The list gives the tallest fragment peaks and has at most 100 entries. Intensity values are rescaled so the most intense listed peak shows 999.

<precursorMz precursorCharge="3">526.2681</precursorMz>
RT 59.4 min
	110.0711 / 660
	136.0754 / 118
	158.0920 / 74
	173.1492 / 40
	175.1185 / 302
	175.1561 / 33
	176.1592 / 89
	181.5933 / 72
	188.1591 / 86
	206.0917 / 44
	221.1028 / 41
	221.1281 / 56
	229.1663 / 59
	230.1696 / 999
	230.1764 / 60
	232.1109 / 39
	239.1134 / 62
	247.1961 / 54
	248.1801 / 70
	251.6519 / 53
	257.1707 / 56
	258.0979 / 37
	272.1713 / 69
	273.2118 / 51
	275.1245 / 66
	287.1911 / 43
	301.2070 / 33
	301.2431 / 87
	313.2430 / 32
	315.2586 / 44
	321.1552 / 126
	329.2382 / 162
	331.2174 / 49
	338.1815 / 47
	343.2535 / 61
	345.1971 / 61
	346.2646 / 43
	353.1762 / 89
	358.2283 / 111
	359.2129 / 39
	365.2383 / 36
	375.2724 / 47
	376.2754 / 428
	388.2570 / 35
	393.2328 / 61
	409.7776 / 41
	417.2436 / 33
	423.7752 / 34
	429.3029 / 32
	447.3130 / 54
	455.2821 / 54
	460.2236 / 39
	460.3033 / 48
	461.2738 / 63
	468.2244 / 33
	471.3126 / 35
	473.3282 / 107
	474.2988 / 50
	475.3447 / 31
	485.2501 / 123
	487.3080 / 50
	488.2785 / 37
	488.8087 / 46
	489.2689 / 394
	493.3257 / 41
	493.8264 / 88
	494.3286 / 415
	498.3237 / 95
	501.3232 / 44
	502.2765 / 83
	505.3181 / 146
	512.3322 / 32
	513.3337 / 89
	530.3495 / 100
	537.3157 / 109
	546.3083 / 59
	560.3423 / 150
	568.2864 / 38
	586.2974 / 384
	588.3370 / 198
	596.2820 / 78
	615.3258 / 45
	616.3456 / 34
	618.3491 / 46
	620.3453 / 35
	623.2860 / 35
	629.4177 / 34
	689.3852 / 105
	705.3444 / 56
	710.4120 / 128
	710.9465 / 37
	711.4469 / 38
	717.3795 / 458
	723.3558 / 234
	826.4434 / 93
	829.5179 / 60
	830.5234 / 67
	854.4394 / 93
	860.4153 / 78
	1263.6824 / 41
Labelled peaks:
175.1185,y1 +R
338.1815,y2 +Y
485.2501,y3 +F
586.2974,y4 +T
723.3558,y5 +H
860.4153,y6 +H
329.2382,b1 +[TMT6plex]-V
489.2689,b2 +C[Carbamidomethyl]
588.3370,b3 +V
717.3795,b4 +E
854.4394,b5 +H
158.0920,y1-17
321.1552,y2-17
468.2244,y3-17
568.2864,y4-18
705.3444,y5-18
353.1762,y5-18^2+
301.2431,a1
461.2738,a2
560.3423,a3
689.3852,a4
826.4434,a5
110.0711,immonium H
136.0754,immonium Y
230.1696,whole tag
Peptide candidates:
* [TMT6plex]-VC[Carbamidomethyl]VEHHTFYR: 0.99
Modifications: a TMT 6/10/11-plex tag on the N-terminus and carbamidomethylation on C2 | Elemental formula: C68[13C]4H106N19[15N]O18S | Precursor error: +0.3 ppm | Explained intensity: 51% | Bonds covered: 9 of 9 | Precursor neutral mass: 1575.782 Da | Order taken from the database: none

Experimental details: Taxon: Sus scrofa domesticus. The sample: material: lung tissue; tmt mix: control and hydrogen sulfide inhalation lung samples; fraction: fraction 4. Enzyme used for proteolysis: trypsin. Fragmentation by HCD; spectra measured on Orbitrap Fusion Lumos.